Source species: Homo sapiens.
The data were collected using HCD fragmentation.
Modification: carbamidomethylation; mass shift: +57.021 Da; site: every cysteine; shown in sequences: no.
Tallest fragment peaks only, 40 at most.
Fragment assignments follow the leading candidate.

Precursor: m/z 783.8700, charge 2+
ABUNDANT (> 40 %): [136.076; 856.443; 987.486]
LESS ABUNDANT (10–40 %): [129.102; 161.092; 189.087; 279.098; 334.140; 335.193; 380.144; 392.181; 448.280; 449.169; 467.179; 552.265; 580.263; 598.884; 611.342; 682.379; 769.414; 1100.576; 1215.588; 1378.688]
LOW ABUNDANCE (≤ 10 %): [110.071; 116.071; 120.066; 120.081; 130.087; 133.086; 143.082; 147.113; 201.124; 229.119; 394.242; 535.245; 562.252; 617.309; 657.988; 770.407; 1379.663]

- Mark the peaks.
  129.102 y1-18; 130.087 y1-17; 136.076 Y immonium; 147.113 y1; 161.092 a2; 189.087 b2; 201.124 internal-LS; 229.119 internal-DL; 279.098 internal-YD; 334.140 b3-18; 335.193 y3; 380.144 internal-TYD; 392.181 internal-YDL; 448.280 y4; 449.169 b4-18; 467.179 b4; 552.265 a5; 562.252 b5-18; 580.263 b5; 611.342 y5; 682.379 y6; 769.414 y7; 856.443 y8; 987.486 y9; 1100.576 y10; 1215.588 y11

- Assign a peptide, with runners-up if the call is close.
  1) STYDLMSSAYLSTK	highly likely